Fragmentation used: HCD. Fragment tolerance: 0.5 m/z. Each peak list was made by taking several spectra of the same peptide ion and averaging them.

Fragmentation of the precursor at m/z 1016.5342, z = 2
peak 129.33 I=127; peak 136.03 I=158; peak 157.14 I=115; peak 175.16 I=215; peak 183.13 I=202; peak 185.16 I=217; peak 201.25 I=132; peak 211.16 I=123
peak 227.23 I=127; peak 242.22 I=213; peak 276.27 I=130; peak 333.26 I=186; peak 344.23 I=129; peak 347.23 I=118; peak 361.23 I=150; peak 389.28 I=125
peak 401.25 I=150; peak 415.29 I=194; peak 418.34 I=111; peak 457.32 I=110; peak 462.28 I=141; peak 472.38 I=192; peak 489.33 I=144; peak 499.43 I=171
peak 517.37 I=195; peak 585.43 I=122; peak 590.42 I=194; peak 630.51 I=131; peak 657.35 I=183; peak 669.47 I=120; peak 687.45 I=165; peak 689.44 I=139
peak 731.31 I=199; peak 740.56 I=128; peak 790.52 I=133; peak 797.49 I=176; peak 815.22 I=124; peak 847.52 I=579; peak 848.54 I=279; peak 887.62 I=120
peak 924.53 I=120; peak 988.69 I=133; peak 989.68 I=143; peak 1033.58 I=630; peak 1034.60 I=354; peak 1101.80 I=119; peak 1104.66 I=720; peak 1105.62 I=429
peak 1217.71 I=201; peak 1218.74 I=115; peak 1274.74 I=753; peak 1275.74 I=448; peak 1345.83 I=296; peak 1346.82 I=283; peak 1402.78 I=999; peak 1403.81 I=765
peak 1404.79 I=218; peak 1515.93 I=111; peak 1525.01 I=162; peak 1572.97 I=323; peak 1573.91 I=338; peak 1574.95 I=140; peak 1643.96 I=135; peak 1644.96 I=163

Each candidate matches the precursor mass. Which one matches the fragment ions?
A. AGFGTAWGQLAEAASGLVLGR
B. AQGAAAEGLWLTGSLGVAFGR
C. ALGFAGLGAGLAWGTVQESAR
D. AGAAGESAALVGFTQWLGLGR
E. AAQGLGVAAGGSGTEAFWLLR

Answer C: ALGFAGLGAGLAWGTVQESAR.

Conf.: 99%
Identified fragments: 175.16 [y1], 333.26 [y3], 462.28 [y4], 590.42 [y5], 689.44 [y6], 790.52 [y7], 847.52 [y8], 1033.58 [y9], 1104.66 [y10], 1217.71 [y11], 1274.74 [y12], 1345.83 [y13], 1402.78 [y14], 1515.93 [y15], 1572.97 [y16], 1643.96 [y17], 924.53 [y19^2], 185.16 [b2], 242.22 [b3], 389.28 [b4], 517.37 [b6], 630.51 [b7], 687.45 [b8], 499.43 [b6-18], 669.47 [b8-18], 740.56 [b9-18], 797.49 [b10-18], 361.23 [a4], 489.33 [a6], 157.14 [a2 or y1-18], 848.54 [y8 13C], 1034.60 [y9 13C], 1105.62 [y10 13C], 1218.74 [y11 13C], 1275.74 [y12 13C], 1346.82 [y13 13C], 1403.81 [y14 13C], 1573.91 [y16 13C], 1644.96 [y17 13C]